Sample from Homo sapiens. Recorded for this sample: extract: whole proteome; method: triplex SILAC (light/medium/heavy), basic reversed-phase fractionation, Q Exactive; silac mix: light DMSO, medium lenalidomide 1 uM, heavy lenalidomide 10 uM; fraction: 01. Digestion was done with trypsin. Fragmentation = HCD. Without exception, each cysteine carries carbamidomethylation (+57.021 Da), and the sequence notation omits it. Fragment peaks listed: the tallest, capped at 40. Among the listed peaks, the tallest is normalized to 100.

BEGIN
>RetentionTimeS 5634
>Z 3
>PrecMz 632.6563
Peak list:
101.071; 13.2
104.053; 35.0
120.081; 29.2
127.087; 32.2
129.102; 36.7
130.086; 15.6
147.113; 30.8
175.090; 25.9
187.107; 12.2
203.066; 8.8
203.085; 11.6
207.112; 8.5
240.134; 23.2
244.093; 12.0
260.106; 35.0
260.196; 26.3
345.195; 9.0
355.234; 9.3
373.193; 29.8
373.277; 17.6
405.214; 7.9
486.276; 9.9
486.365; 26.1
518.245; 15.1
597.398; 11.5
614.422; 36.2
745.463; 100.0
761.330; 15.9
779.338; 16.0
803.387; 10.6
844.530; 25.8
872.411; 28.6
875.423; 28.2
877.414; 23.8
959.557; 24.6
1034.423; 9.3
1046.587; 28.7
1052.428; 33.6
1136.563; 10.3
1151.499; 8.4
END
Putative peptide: EKFMQDASDVMQLLLK
Confidence in the match: 0.80
Not ruled out: EKFMQDASN(deam)VMQLLLK, 0.10
Observed mass: 1894.947 Da
Ions assigned, taking the likeliest candidate: 147.113 [y1], 260.196 [y2], 373.277 [y3], 486.365 [y4], 614.422 [y5], 745.463 [y6], 844.530 [y7], 959.557 [y8], 1046.587 [y9], 405.214 [b3], 779.338 [b6], 1052.428 [b9], 1151.499 [b10], 875.423 [b15++], 129.102 [y1-H2O], 130.086 [y1-NH3], 597.398 [y5-NH3], 240.134 [b2-H2O], 518.245 [b4-H2O], 761.330 [b6-H2O], 1034.423 [b9-H2O], 203.066 [internal SD], 244.093 [internal QD], 260.106 [internal MQ], 355.234 [internal QLL], 373.193 [internal MQL], 486.276 [internal MQLL], 101.071 [imm. Q], 104.053 [imm. M], 120.081 [imm. F]